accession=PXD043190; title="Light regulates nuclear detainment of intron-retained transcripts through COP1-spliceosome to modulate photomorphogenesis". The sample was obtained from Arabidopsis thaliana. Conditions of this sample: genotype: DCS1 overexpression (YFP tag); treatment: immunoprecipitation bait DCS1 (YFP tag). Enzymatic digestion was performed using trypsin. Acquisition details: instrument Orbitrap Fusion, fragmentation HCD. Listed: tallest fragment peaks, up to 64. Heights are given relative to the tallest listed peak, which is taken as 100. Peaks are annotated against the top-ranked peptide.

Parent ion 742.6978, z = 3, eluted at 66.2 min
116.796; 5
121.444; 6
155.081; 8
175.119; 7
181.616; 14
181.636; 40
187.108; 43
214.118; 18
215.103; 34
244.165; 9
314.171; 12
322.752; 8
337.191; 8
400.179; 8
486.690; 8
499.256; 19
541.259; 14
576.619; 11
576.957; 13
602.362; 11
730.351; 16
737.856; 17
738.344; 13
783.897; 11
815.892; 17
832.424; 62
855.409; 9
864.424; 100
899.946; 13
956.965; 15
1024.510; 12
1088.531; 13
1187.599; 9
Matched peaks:
  155.08 internal PG
  175.12 y1
  187.11 a2
  214.12 internal VN
  215.10 b2
  314.17 b3
  499.26 b5
  541.26 internal PGVTAD
  602.36 y6
  737.86 y14²⁺
  783.90 y16-CH4SO²⁺
  815.89 y16²⁺
  855.41 y17-H2O²⁺
  864.42 y8
  899.95 y18²⁺
  956.97 y19²⁺
  1088.53 y10
  1187.60 y11
Top hit: DVVNAPGVTADVSHM[+15.9949]DTGAVVR
Probability correct: 80%
Other possibilities: DVVNAPGVTADVSH[+15.9949]MDTGAVVR [20%]
Localization is not certain.